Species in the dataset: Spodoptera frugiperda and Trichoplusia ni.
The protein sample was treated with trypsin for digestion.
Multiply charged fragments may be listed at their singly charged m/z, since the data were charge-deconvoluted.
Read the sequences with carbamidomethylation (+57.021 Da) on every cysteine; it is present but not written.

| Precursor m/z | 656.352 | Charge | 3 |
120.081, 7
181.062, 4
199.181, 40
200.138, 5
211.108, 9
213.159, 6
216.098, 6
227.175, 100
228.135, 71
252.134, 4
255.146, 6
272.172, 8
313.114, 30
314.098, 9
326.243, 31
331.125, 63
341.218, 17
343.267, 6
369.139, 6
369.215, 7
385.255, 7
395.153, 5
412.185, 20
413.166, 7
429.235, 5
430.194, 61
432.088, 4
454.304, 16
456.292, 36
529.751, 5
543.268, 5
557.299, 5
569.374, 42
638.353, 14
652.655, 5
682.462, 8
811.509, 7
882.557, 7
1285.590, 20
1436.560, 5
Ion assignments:
272.172,y2
385.255,y3
456.292,y4
569.374,y5
682.462,y6
811.509,y7
882.557,y8
213.159,b2
543.268,b9^2
1285.590,b11
255.146,y2-17
120.081,immonium F
Best candidate: VLM(ox)QHPDTFAEILAIPR (prob. 99%)
Mods: oxidation on M3 | Chemical formula: C89H143N23O25S | Calculated monoisotopic mass: 1966.0346 Da | Bond coverage: 8 of 16 | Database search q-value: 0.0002 | Species: Trichoplusia ni | Observed mass: 1966.034 Da